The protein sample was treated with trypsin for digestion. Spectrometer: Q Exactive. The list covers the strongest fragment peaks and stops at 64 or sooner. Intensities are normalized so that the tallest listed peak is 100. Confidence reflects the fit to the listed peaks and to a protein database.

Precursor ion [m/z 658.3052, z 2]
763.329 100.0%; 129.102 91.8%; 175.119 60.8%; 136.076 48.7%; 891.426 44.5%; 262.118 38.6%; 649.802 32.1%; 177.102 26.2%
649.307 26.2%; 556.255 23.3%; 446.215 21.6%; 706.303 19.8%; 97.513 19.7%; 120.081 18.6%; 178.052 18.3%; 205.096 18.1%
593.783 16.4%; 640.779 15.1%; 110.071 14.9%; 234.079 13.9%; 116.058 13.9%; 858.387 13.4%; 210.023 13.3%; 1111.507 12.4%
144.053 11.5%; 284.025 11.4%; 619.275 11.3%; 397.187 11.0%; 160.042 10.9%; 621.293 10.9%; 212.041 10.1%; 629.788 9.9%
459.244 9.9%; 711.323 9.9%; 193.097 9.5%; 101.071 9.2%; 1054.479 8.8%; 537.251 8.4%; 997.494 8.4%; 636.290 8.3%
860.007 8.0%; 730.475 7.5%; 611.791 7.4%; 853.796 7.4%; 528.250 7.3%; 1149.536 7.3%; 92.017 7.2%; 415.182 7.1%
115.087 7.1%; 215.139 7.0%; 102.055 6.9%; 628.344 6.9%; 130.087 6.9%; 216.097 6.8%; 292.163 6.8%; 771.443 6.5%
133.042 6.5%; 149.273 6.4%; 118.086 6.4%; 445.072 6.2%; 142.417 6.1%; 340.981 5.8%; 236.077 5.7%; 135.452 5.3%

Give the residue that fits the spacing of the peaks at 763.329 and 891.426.
The interval measures 128.097 and matches lysine (K), residue mass 128.095.

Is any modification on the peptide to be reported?
Yes, it has carbamidomethylation on C8.

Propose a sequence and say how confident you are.
1. GFGYKGSC[+57.0215]FHR (almost certain, 99%)

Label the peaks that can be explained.
763.33,y6
175.12,y1
136.08,immonium Y
891.43,y7
262.12,b3
177.10,a2
556.26,y9++
446.22,y7++
706.30,y5
120.08,immonium F
205.10,b2
110.07,immonium H
1111.51,y9
619.28,y4
629.79,y10++
459.24,y3
1054.48,y8
292.16,int. YK
133.04,immonium C(cam)

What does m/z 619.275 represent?
Ion: y4. m/z: 619.275. Corresponds to the last 4 residues (CFHR), charge 1+.